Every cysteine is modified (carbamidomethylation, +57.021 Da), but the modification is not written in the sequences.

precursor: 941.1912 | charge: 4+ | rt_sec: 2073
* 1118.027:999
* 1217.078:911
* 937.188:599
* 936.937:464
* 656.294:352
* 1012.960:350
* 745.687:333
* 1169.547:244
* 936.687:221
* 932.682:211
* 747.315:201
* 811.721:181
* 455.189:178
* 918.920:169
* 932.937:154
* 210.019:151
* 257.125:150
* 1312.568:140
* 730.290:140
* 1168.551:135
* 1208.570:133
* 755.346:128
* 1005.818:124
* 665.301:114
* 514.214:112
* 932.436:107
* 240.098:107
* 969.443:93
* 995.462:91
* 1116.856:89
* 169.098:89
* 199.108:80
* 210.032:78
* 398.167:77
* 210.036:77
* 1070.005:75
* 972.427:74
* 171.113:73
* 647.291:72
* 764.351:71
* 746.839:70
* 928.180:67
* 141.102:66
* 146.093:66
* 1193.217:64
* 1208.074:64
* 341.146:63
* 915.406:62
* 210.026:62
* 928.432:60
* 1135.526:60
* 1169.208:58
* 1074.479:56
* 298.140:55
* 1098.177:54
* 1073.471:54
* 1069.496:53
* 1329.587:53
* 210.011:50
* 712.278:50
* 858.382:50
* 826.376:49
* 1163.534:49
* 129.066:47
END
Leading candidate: NNDKAPESESEKPTPLSTGQGNRAEEGPNASSGFMK (0.90)
Formula: C154H245N47O61S
Precursor mass error: +3.2 ppm
Intensity explained: 63%
Cleavages seen: 9 of 35
Source protein: Zinc finger protein 518A (ZNF518A, Q6AHZ1)
Location: 381-416
Protein's organism: Homo sapiens
Neutral mass: 3760.736 Da
Explained peaks: 995.462: y10; 826.376: y16^2; 918.920: y18^2; 969.443: y19^2; 1012.960: y20^2; 1069.496: y21^2; 1118.027: y22^2; 745.687: y22^3; 1168.551: y23^2; 1217.078: y24^2; 811.721: y24^3; 1329.587: b12; 665.301: b12^2; 764.351: b14^2; 1208.074: y24-18^2; 1208.570: y24-17^2; 455.189: b4-17; 1312.568: b12-17; 755.346: b14-18^2; 936.687: prec-18^4; 936.937: prec-17^4; 141.102: int AP-28; 169.098: int AP; 171.113: int PT-28; 199.108: int PT; 298.140: int APE; 398.167: int EGPN; 937.188: prec-17^4+i; 1070.005: y21^2+i

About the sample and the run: Derived from Homo sapiens. The sample: strain: U2OS; material: cells; method: Q Exactive HF; fraction: F2. Method used for fragmentation: HCD.